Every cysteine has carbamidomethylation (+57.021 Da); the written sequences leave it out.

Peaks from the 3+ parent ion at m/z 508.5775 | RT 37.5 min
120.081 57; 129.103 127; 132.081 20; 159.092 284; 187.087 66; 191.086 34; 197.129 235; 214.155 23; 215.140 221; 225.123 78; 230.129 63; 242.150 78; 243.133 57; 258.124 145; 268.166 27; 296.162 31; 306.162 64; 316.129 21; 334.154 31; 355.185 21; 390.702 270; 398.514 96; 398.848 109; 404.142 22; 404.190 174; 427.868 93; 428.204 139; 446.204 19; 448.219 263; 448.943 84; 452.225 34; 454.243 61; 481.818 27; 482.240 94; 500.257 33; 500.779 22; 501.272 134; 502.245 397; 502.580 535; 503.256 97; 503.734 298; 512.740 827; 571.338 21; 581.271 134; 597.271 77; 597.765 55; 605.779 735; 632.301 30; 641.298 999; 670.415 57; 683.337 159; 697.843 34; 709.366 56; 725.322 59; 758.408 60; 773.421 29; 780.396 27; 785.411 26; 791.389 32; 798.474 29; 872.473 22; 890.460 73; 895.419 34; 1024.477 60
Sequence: Q[+0.9840]LAWEDAKENYR
Probability: 98%
Modifications: deamidation on Q1
Chemical formula: C67H98N18O23
Calculated monoisotopic mass: 1522.7052 Da
Error: +3.6 ppm
Bond coverage: 9 of 11
Source protein: La-related protein 1B (LARP1B, Q659C4)
Measured neutral mass: 1522.711 Da
Residues the ladder does not order: N10-R12
Explained peaks:
120.081 57 [unknown]; 129.103 127 [unknown]; 132.081 20 [unknown]; 159.092 284 [imm(W)]; 187.087 66 [unknown]; 191.086 34 [unknown]; 197.129 235 [unknown]; 214.155 23 [unknown]; 215.140 221 [a2]; 225.123 78 [b2-H2O]; 230.129 63 [internal AW-CO]; 242.150 78 [unknown]; 243.133 57 [b2]; 258.124 145 [internal AW]; 268.166 27 [unknown]; 296.162 31 [b3-H2O]; 306.162 64 [unknown]; 316.129 21 [internal WE]; 334.154 31 [unknown]; 355.185 21 [y5++]; 390.702 270 [y6++]; 398.514 96 [unknown]; 398.848 109 [unknown]; 404.142 22 [unknown]; 404.190 174 [y9+++]; 427.868 93 [y10+++]; 428.204 139 [y10+++ 13C]; 446.204 19 [unknown]; 448.219 263 [y7++]; 448.943 84 [unknown]; 452.225 34 [y3]; 454.243 61 [unknown]; 481.818 27 [unknown]; 482.240 94 [b4-H2O]; 500.257 33 [b4]; 500.779 22 [unknown]; 501.272 134 [unknown]; 502.245 397 [unknown]; 502.580 535 [parent-H2O+++]; 503.256 97 [unknown]; 503.734 298 [y8-H2O++]; 512.740 827 [y8++]; 571.338 21 [unknown]; 581.271 134 [y4]; 597.271 77 [y9-NH3++]; 597.765 55 [unknown]; 605.779 735 [y9++]; 632.301 30 [y10-H2O++]; 641.298 999 [y10++]; 670.415 57 [unknown]; 683.337 159 [unknown]; 697.843 34 [y11++]; 709.366 56 [y5]; 725.322 59 [unknown]; 758.408 60 [unknown]; 773.421 29 [unknown]; 780.396 27 [y6]; 785.411 26 [unknown]; 791.389 32 [unknown]; 798.474 29 [unknown]; 872.473 22 [unknown]; 890.460 73 [unknown]; 895.419 34 [y7]; 1024.477 60 [y8]

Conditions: Origin (species): Homo sapiens. The proteins were cleaved with trypsin. Fragmentation by HCD.